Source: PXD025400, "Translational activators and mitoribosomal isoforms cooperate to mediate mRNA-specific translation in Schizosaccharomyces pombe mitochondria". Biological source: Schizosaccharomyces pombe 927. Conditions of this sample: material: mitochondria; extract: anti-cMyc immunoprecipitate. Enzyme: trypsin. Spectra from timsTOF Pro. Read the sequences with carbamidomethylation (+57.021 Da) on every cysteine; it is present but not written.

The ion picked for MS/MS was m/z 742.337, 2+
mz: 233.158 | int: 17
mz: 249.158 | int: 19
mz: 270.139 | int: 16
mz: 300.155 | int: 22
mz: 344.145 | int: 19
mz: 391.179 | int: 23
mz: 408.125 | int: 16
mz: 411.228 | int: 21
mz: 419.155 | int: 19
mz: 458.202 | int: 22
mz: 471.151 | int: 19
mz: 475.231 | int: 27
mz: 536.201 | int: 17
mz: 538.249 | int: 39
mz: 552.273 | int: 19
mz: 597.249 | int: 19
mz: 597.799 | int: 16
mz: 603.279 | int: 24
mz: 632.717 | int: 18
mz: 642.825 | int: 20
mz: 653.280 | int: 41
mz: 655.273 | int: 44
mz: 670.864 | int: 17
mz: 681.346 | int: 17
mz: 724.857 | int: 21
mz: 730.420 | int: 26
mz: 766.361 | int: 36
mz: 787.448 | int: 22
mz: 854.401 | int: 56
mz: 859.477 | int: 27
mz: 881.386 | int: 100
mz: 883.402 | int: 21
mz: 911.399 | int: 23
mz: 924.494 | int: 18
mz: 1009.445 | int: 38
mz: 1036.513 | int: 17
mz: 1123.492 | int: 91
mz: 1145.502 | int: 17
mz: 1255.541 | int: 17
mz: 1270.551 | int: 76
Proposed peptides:
#1 NVFNQDLDFDEK	high, 99%
Theoretical neutral mass: 1482.6627 Da | Matched intensity: 47% | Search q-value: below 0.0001 | Protein: Phosphatidylinositol 4-kinase lsb6 (lsb6, Q9UT42) | Residues: 470-481 | Observed mass: 1482.659 Da
Explained peaks:
mz: 233.158 | int: 17 | ann: unassigned
mz: 249.158 | int: 19 | ann: unassigned
mz: 270.139 | int: 16 | ann: unassigned
mz: 300.155 | int: 22 | ann: unassigned
mz: 344.145 | int: 19 | ann: internal DLD
mz: 391.179 | int: 23 | ann: y3
mz: 408.125 | int: 16 | ann: unassigned
mz: 411.228 | int: 21 | ann: unassigned
mz: 419.155 | int: 19 | ann: unassigned
mz: 458.202 | int: 22 | ann: b4-17
mz: 471.151 | int: 19 | ann: unassigned
mz: 475.231 | int: 27 | ann: b4
mz: 536.201 | int: 17 | ann: unassigned
mz: 538.249 | int: 39 | ann: y4
mz: 552.273 | int: 19 | ann: unassigned
mz: 597.249 | int: 19 | ann: unassigned
mz: 597.799 | int: 16 | ann: unassigned
mz: 603.279 | int: 24 | ann: b5
mz: 632.717 | int: 18 | ann: unassigned
mz: 642.825 | int: 20 | ann: unassigned
mz: 653.280 | int: 41 | ann: y5
mz: 655.273 | int: 44 | ann: unassigned
mz: 670.864 | int: 17 | ann: unassigned
mz: 681.346 | int: 17 | ann: unassigned
mz: 724.857 | int: 21 | ann: unassigned
mz: 730.420 | int: 26 | ann: unassigned
mz: 766.361 | int: 36 | ann: y6
mz: 787.448 | int: 22 | ann: unassigned
mz: 854.401 | int: 56 | ann: unassigned
mz: 859.477 | int: 27 | ann: unassigned
mz: 881.386 | int: 100 | ann: y7
mz: 883.402 | int: 21 | ann: unassigned
mz: 911.399 | int: 23 | ann: unassigned
mz: 924.494 | int: 18 | ann: unassigned
mz: 1009.445 | int: 38 | ann: y8
mz: 1036.513 | int: 17 | ann: unassigned
mz: 1123.492 | int: 91 | ann: y9
mz: 1145.502 | int: 17 | ann: unassigned
mz: 1255.541 | int: 17 | ann: unassigned
mz: 1270.551 | int: 76 | ann: y10